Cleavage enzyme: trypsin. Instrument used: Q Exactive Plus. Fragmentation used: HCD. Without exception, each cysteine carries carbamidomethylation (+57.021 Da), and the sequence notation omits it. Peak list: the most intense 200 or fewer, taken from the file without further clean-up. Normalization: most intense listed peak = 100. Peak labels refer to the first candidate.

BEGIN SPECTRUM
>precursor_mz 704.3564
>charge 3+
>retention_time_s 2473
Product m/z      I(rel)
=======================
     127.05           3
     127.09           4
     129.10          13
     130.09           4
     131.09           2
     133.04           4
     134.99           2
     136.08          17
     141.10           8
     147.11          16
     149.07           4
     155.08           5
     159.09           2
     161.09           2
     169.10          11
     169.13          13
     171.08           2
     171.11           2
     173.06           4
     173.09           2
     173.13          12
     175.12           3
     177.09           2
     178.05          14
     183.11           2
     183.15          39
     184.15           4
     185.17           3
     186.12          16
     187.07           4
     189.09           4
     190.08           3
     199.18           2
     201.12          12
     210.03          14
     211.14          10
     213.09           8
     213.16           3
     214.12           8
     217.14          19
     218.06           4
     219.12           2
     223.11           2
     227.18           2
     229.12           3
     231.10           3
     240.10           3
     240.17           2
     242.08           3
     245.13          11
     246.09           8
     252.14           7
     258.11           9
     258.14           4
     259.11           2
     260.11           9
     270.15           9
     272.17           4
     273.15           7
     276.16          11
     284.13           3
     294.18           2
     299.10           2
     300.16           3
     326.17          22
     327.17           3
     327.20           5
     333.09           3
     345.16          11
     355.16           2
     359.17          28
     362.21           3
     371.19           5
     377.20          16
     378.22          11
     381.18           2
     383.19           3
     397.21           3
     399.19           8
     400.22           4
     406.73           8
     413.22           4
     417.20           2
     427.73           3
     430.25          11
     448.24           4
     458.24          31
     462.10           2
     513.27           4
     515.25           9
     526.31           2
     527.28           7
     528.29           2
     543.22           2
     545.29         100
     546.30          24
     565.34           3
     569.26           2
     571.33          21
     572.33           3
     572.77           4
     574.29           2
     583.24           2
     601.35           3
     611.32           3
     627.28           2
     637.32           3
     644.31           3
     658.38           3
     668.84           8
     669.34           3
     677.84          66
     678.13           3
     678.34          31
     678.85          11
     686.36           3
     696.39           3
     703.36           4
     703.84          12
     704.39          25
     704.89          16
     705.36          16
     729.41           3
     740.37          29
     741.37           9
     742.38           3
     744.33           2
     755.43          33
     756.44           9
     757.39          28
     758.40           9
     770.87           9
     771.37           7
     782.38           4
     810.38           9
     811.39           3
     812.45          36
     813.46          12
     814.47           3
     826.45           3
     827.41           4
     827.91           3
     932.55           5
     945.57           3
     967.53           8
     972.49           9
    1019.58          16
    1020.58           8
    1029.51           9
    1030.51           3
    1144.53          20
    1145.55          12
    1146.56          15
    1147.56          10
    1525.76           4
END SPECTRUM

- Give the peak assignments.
  147.11 → y1 +K
276.16 → y2 +E
377.20 → y3 +T
448.24 → y4 +A
545.29 → y5 +P
273.15 → y5^2
658.38 → y6 +I
755.43 → y7 +P
378.22 → y7^2
812.45 → y8 +G
406.73 → y8^2
972.49 → y9 +C
1029.51 → y10 +G
515.25 → y10^2
1144.53 → y11 +D
572.77 → y11^2
677.84 → y13^2 +PI
770.87 → y15^2 +GE
827.41 → y16^2 +I
245.13 → b2 +IM
359.17 → b3 +N
458.24 → b4 +V
571.33 → b5 +I
757.39 → b7 +GE
967.53 → b9 +PI
129.10 → y1-H2O
130.09 → y1-NH3
258.14 → y2-H2O
527.28 → y5-H2O
668.84 → y13-H2O^2
611.32 → b6-NH3
740.37 → b7-NH3
217.14 → a2
430.25 → a4
127.09 → int. GP-CO
141.10 → int. PA-CO
155.08 → int. GP
169.10 → int. PA
171.11 → int. IG
173.06 → int. DG
173.09 → int. AT
183.15 → int. PI-CO
185.17 → int. VI-CO
186.12 → int. NV-CO
187.07 → int. GE
201.12 → int. ID-CO
211.14 → int. PI
213.09 → int. TE-H2O
213.16 → int. VI
214.12 → int. NV
218.06 → int. GC
229.12 → int. ID
231.10 → int. TE
246.09 → int. MN
252.14 → int. PAT-H2O
270.15 → int. PAT
284.13 → int. GEP
300.16 → int. IGE
326.17 → int. PID
327.20 → int. NVI
333.09 → int. DGC
345.16 → int. MNV
383.19 → int. PIDG
397.21 → int. IGEP
399.19 → int. PATE
543.22 → int. PIDGC
133.04 → imm. C(cam)
184.15 → int. PI-CO 13C
546.30 → y5 13C
572.33 → b5 13C
669.34 → y13-H2O^2 13C
678.34 → y13^2 13C
678.85 → y13^2 13C2
741.37 → b7-NH3 13C
742.38 → b7-NH3 13C2
756.44 → y7 13C
771.37 → y15^2 13C
813.46 → y8 13C
814.47 → y8 13C2
827.91 → y16^2 13C
1030.51 → y10 13C

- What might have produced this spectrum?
  IMNVIGEPIDGCGPIPATEK (99%)

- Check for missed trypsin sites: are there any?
  No.

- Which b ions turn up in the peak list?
  b2, b3, b4, b5, b7 and b9.

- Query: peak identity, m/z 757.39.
  The peak at m/z 757.39 is b7: the first 7 residues (IMNVIGE), charge 1+.

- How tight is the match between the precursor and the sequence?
  Calculated m/z: 704.3552; error: +1.7 ppm.